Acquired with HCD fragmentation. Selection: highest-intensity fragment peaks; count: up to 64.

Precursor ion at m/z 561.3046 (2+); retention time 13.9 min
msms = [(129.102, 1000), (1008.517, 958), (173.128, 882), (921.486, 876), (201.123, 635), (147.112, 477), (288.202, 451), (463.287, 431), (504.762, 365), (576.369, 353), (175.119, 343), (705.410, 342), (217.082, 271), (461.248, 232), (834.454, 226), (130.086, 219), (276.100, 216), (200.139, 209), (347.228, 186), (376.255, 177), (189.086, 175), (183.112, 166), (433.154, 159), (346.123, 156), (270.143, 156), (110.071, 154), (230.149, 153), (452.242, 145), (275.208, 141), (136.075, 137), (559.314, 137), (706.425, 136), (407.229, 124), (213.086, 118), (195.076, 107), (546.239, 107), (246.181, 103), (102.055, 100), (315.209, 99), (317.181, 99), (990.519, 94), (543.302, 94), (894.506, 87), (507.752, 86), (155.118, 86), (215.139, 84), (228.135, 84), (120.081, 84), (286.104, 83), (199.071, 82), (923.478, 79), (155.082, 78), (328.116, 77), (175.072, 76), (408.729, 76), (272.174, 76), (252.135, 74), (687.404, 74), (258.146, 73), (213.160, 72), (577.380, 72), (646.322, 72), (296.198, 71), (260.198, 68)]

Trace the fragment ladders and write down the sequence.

At charge 2+, a precursor m/z of 561.3046 gives a neutral mass of 1120.595 Da.

The y-ion series, read from the C-terminus, with a start of 19.018 (water plus a proton):
y1 147.112: +128.094 = K
y2 275.208: +128.096 = K
y3 376.255: +101.047 = T
y4 463.287: +87.032 = S
y5 576.369: +113.082 = L/I
y6 705.410: +129.041 = E
y7 834.454: +129.044 = E
y8 921.486: +87.032 = S
y9 1008.517: +87.031 = S
Gap between the last y ion and the whole peptide (MH+): 113.08 = L/I

Reading from the N-terminal end, the b series starts at a proton (1.007):
b2 201.123: +200.116 = perhaps L/I + S, or T + V (order unknown)
b? 546.239: +345.116 = a gap that this step does not resolve

The matching peptide is ISSEEISTKK; 1120.598 Da is its calculated mass. The steps do not tell L from I, so the letters chosen there are not shown by the ladders.

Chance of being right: 0.99
Fragment annotation: 102.055 = imm E, 129.102 = y1-H2O, 130.086 = y1-NH3, 147.112 = y1, 173.128 = a2, 175.072 = internal-SS, 183.112 = b2-H2O, 189.086 = internal-ST, 199.071 = internal-SE-H2O, 201.123 = b2, 217.082 = internal-SE, 230.149 = internal-TK, 270.143 = b3-H2O, 275.208 = y2, 317.181 = internal-STK, 328.116 = internal-SEE-H2O, 346.123 = internal-SEE, 376.255 = y3, 408.729 = y7-H2O 2+, 433.154 = internal-SSEE, 452.242 = y8-H2O 2+, 461.248 = y8 2+, 463.287 = y4, 504.762 = y9 2+, 546.239 = b5, 576.369 = y5, 687.404 = y6-H2O, 705.410 = y6, 834.454 = y7, 921.486 = y8, 1008.517 = y9